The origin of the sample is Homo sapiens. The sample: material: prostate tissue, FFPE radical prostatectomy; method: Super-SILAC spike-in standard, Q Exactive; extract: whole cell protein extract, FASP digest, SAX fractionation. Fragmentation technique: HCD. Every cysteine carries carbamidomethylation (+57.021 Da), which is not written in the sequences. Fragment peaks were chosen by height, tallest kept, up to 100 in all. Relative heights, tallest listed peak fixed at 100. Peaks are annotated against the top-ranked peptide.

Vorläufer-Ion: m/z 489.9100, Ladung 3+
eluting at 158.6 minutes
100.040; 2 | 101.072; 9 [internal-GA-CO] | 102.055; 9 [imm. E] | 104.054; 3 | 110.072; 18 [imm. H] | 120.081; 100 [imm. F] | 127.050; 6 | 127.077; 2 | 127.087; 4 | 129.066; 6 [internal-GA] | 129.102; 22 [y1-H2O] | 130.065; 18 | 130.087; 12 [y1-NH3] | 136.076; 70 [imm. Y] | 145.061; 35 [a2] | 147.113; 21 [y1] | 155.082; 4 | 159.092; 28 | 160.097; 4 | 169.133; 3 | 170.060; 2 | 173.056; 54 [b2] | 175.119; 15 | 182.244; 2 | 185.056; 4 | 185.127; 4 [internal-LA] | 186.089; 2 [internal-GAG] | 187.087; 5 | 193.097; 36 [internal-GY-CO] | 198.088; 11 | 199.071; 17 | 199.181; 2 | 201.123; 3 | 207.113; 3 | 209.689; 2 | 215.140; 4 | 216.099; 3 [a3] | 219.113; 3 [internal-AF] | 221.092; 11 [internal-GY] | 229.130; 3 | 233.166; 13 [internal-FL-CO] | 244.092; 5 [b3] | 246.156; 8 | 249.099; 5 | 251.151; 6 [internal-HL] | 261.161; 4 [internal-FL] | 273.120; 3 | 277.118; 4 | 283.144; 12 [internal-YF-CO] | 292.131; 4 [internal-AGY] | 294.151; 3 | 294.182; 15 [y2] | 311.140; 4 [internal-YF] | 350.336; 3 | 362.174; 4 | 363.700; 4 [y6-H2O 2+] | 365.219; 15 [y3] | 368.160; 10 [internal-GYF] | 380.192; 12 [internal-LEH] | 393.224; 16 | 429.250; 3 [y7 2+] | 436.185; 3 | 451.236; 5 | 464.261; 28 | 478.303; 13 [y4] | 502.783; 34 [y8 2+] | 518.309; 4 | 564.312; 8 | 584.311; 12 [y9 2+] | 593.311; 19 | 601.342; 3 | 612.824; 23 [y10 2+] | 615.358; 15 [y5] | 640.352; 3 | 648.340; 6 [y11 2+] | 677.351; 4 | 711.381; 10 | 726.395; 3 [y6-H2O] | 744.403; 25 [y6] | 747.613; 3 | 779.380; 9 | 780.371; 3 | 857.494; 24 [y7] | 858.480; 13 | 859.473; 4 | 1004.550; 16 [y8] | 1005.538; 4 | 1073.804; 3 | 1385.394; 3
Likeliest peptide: N[+0.9840]GAGYFLEHLAFK
ID confidence: highly likely
Modifications: deamidation on N1
Share of listed intensity explained: 68%